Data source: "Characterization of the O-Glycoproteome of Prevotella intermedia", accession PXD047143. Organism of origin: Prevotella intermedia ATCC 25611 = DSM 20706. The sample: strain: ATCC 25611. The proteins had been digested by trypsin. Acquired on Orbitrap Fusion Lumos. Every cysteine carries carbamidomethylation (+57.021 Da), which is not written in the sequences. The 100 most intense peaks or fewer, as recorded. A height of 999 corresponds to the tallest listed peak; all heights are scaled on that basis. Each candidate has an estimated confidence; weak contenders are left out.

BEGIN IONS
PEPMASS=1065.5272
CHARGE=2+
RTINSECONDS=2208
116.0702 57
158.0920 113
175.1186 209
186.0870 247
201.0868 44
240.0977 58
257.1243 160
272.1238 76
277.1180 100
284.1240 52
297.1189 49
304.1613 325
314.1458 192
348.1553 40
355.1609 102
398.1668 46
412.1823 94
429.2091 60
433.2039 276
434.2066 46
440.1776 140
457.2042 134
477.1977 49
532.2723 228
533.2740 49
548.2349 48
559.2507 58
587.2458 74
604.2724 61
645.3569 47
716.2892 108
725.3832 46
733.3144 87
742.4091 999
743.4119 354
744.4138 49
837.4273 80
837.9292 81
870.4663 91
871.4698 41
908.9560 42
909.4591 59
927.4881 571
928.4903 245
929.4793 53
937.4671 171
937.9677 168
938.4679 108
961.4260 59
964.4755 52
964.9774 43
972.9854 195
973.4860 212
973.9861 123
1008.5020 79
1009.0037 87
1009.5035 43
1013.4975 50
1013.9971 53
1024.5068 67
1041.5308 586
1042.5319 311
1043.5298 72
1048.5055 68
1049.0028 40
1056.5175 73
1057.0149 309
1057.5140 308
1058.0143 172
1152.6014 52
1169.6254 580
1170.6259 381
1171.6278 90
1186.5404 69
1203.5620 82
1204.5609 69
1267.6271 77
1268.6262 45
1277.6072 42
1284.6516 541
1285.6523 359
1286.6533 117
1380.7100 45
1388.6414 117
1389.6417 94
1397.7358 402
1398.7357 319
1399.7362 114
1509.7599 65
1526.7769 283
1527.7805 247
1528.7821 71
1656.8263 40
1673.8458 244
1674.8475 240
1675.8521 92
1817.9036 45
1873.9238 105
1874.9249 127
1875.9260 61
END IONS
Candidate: NAAGE(+14.02)FELDKNGQPIVEER
Confidence: 0.90
Other possibilities: n/a
Monoisotopic mass: 2129.0389 Da
Observed mass: 2129.040 Da
Annotated peaks:
y6: 742.4091
y9: 1041.5308
y10: 1169.6254
y8: 927.4881
y11: 1284.6516
y12: 1397.7358
y10 M+1: 1170.6259
y11 M+1: 1285.6523
y6 M+1: 743.4119
y2: 304.1613
y12 M+1: 1398.7357
y9 M+1: 1042.5319
prec-17(2+): 1057.0149
prec-17(2+) M+1: 1057.5140
y13: 1526.7769
y3: 433.2039
b2: 186.0870
y13 M+1: 1527.7805
y8 M+1: 928.4903
y14: 1673.8458
y14 M+1: 1674.8475
y4: 532.2723
y17(2+) M+1: 973.4860
y1: 175.1186
y17(2+): 972.9854
b4: 314.1458
prec-17(2+) M+2: 1058.0143
y16(2+): 937.4671
y16(2+) M+1: 937.9677
b3: 257.1243
b5-17: 440.1776
b5: 457.2042
y16 M+1: 1874.9249
y17(2+) M+2: 973.9861
y11 M+2: 1286.6533
b13: 1388.6414
y12 M+2: 1399.7362
a2: 158.0920
y16(2+) M+2: 938.4679
b7-17: 716.2892
y16: 1873.9238
internal FE: 277.1180
b13 M+1: 1389.6417
y14 M+2: 1675.8521
y7: 870.4663
y10 M+2: 1171.6278
y18(2+) M+1: 1009.0037
b7: 733.3144
b11: 1203.5620
y14(2+) M+1: 837.9292
y14(2+): 837.4273
y18(2+): 1008.5020
y11-17: 1267.6271
internal AGE(+14.02): 272.1238
b6-17: 587.2458
prec-18(2+): 1056.5175
y9 M+2: 1043.5298
y13 M+2: 1528.7821
b11 M+1: 1204.5609
b11-17: 1186.5404
y9-17: 1024.5068
y13-17: 1509.7599
b6: 604.2724
y16 M+2: 1875.9260
a5: 429.2091
b9: 961.4260
y15(2+) M+1: 909.4591
b3-17: 240.0977
y10-17: 1152.6014
y17-17(2+): 964.4755
internal GE(+14.02)FE: 477.1977
y4 M+1: 533.2740
y6 M+2: 744.4138
b4-17: 297.1189
y5: 645.3569
y3 M+1: 434.2066
y6-17: 725.3832
y11-17 M+1: 1268.6262
y12-17: 1380.7100
internal GE(+14.02): 201.0868
y17-17(2+) M+1: 964.9774
y18(2+) M+2: 1009.5035
y15(2+): 908.9560
y7 M+1: 871.4698
y14-17: 1656.8263
internal GE(+14.02)F: 348.1553